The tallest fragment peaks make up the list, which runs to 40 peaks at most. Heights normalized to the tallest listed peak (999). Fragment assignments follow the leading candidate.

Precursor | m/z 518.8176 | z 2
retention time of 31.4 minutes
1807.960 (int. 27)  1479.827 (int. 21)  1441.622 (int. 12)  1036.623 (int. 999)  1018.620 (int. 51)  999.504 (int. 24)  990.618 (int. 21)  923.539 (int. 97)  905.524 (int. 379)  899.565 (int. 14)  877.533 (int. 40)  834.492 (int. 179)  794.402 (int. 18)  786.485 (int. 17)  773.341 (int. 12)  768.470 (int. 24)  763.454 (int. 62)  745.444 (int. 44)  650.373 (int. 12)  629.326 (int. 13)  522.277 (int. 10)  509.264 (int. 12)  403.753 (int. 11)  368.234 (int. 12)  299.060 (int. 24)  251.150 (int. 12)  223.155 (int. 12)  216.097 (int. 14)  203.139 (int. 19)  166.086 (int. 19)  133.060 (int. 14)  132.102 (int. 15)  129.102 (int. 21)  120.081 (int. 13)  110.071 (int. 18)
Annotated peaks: 132.102 is y1 | 203.139 is y2 | 786.485 is y7 | 899.565 is y8 | 251.150 is b2 | 522.277 is b4 | 650.373 is b5 | 763.454 is b6 | 834.492 is b7 | 905.524 is b8 | 768.470 is y7-H2O | 745.444 is b6-H2O | 223.155 is a2 | 877.533 is a8 | 1036.623 is precursor | 110.071 is immonium H
Proposed peptides:
- HIRDKLAAI (near certain)
Chemical formula: C46H81N15O12
Calculated mass: 1035.6189 Da
Bonds covered: 7 of 8
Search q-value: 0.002
Measured neutral mass: 1035.621 Da

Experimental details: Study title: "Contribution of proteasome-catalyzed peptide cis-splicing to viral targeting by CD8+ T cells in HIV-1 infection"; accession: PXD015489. In terms of species, the sample is from Homo sapiens. The samples were not digested with a protease. The spectra were recorded on Orbitrap Fusion Lumos.